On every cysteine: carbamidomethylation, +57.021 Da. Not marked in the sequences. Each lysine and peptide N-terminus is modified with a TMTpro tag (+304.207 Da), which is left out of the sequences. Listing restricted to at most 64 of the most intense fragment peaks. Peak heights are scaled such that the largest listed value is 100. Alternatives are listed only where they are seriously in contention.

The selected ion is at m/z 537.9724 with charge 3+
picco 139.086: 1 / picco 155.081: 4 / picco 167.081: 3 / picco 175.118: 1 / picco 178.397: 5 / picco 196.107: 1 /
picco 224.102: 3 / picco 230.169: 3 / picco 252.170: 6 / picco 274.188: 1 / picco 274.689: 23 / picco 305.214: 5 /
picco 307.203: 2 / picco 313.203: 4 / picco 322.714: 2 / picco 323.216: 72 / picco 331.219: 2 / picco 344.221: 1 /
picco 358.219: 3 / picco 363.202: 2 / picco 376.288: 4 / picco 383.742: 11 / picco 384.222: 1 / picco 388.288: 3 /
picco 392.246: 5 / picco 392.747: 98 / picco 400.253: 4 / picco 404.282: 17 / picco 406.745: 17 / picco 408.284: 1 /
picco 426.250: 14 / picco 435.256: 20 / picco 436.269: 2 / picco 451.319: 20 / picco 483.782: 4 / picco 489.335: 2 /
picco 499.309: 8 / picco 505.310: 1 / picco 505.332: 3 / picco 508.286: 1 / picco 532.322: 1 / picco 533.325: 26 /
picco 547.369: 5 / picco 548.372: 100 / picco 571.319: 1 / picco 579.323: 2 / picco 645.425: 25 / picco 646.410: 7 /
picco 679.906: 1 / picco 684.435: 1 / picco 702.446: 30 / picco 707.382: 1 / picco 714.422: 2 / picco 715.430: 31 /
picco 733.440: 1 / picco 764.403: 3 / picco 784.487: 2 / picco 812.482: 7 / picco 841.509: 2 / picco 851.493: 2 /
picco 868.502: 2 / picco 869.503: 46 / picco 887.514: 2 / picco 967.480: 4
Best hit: VELS[+79.9663]PGPPK
Estimated probability: 90%
Modifications: phosphorylation on S4
Chemical formula: C58[13C]14H121N12[15N]4O22P
Theoretical neutral mass: 1610.8930 Da
Precursor error: +1.5 ppm
Explained intensity: 62%
Cleavages seen: 8 of 8
Measured neutral mass: 1610.895 Da
Order taken from the database: none
Ions assigned:
picco 139.086: 1 "none" / picco 155.081: 4 "internal PG" / picco 167.081: 3 "none" / picco 175.118: 1 "none" / picco 178.397: 5 "none" / picco 196.107: 1 "none" /
picco 224.102: 3 "none" / picco 230.169: 3 "none" / picco 252.170: 6 "none" / picco 274.188: 1 "none" / picco 274.689: 23 "y2 2+" / picco 305.214: 5 "cleaved tag" /
picco 307.203: 2 "none" / picco 313.203: 4 "none" / picco 322.714: 2 "none" / picco 323.216: 72 "y3 2+" / picco 331.219: 2 "none" / picco 344.221: 1 "none" /
picco 358.219: 3 "none" / picco 363.202: 2 "none" / picco 376.288: 4 "a1" / picco 383.742: 11 "none" / picco 384.222: 1 "none" / picco 388.288: 3 "none" /
picco 392.246: 5 "none" / picco 392.747: 98 "none" / picco 400.253: 4 "y5 2+" / picco 404.282: 17 "b1" / picco 406.745: 17 "none" / picco 408.284: 1 "none" /
picco 426.250: 14 "none" / picco 435.256: 20 "none" / picco 436.269: 2 "none" / picco 451.319: 20 "y1" / picco 483.782: 4 "none" / picco 489.335: 2 "none" /
picco 499.309: 8 "none" / picco 505.310: 1 "prec-H3PO4 3+" / picco 505.332: 3 "a2" / picco 508.286: 1 "none" / picco 532.322: 1 "none" / picco 533.325: 26 "b2" /
picco 547.369: 5 "none" / picco 548.372: 100 "y2" / picco 571.319: 1 "none" / picco 579.323: 2 "none" / picco 645.425: 25 "y3" / picco 646.410: 7 "b3" /
picco 679.906: 1 "none" / picco 684.435: 1 "y4-H2O" / picco 702.446: 30 "y4" / picco 707.382: 1 "none" / picco 714.422: 2 "none" / picco 715.430: 31 "b4-H3PO4" /
picco 733.440: 1 "none" / picco 764.403: 3 "none" / picco 784.487: 2 "none" / picco 812.482: 7 "b5-H3PO4" / picco 841.509: 2 "none" / picco 851.493: 2 "none" /
picco 868.502: 2 "none" / picco 869.503: 46 "b6-H3PO4" / picco 887.514: 2 "none" / picco 967.480: 4 "b6"

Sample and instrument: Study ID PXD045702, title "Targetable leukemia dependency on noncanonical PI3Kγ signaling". The biological source of the sample is Homo sapiens. Protease for the digest: trypsin. Data were collected with HCD fragmentation on Orbitrap Fusion Lumos.